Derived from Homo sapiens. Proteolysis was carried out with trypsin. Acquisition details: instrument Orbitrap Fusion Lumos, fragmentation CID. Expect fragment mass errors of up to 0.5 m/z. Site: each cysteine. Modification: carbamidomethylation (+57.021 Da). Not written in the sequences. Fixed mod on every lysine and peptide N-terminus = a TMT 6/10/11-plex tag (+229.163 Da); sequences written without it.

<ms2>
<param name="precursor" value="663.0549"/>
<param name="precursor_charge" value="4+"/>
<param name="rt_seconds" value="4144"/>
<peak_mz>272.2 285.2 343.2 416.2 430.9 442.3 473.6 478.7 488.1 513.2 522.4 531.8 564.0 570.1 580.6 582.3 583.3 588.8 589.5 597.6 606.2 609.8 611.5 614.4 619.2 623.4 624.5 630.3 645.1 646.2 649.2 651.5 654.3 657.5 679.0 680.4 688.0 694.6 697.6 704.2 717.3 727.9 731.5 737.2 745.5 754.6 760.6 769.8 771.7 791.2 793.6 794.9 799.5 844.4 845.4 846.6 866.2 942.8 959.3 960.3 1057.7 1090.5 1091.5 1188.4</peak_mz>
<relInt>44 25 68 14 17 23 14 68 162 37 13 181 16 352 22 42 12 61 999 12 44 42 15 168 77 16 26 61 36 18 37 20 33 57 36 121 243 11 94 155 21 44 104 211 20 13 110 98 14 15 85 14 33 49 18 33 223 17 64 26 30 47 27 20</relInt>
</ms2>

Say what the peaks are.
272.2 -> y2 +PR | 343.2 -> y3 +A | 442.3 -> y4 +V | 513.2 -> y5 +A | 680.4 -> y6 +S[Phospho] | 589.5 -> b7++ | 488.1 -> b9+++ +FH | 570.1 -> b11+++ +MD | 769.8 -> b16+++ | 793.6 -> b17+++ +A | 582.3 -> y6-H3PO4 | 697.6 -> y7-H3PO4 | 844.4 -> y8-H3PO4 | 1090.5 -> y10-H3PO4 | 614.4 -> y11-H3PO4++ | 688.0 -> y12-H3PO4++ | 727.9 -> y12-H2O++ | 846.6 -> y15-H3PO4++ | 704.2 -> b15-H3PO4+++ | 531.8 -> b6++ or b10+++ | 731.5 -> b3 or b9++ | 737.2 -> y12++ or b16-H3PO4+++ | 583.3 -> y6-H3PO4 isotope | 845.4 -> y8-H3PO4 isotope | 1091.5 -> y10-H3PO4 isotope

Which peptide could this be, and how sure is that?
SKGESDDFHMDFDS[Phospho]AVAPR
P(correct): 99%

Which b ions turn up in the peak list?
b7, b9, b11, b16 and b17.